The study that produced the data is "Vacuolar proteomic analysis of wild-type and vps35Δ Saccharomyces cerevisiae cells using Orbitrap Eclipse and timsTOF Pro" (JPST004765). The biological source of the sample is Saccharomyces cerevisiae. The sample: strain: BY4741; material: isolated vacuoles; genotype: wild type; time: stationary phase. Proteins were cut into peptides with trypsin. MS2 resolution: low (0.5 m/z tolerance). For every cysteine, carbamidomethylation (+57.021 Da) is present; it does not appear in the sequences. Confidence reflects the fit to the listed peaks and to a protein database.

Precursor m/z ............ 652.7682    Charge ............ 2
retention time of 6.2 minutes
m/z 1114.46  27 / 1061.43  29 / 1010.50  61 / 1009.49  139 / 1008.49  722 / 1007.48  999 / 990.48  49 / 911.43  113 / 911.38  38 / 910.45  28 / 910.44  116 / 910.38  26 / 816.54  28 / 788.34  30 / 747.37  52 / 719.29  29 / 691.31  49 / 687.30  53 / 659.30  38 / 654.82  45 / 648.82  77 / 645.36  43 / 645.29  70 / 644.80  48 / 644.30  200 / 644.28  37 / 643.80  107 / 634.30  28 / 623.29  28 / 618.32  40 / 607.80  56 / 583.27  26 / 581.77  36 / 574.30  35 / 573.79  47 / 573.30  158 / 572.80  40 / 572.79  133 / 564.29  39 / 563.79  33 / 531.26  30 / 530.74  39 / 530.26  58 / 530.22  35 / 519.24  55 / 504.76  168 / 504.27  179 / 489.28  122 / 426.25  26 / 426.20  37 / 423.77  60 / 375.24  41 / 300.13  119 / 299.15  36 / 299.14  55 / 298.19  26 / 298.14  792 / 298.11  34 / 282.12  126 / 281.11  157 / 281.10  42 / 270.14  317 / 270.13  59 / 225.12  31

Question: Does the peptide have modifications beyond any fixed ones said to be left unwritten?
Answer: No modification to report.

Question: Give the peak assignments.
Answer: [(270.14, "a2"), (281.11, "b2-NH3"), (298.14, "b2"), (375.24, "y3"), (489.28, "y4"), (504.27, "y8 2+"), (572.79, "y9 2+"), (618.32, "y5"), (643.80, "prec-H2O 2+"), (659.30, "a5"), (687.30, "b5"), (747.37, "y6"), (788.34, "a6"), (910.44, "y7"), (990.48, "y8-NH3"), (1007.48, "y8"), (1008.49, "y8 iso1")]

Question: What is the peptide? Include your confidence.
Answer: CHPYEENEAR, probability 99%

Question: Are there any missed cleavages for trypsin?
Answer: No missed sites.

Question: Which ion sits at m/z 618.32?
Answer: Peak at m/z 618.32, assigned y5: the last 5 residues (ENEAR), charge 1+.

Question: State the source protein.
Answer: Protein SNA2 (SNA2, P56508), residues 55 to 64.

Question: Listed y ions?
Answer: y3, y4, y5, y6, y7, y8 and y9.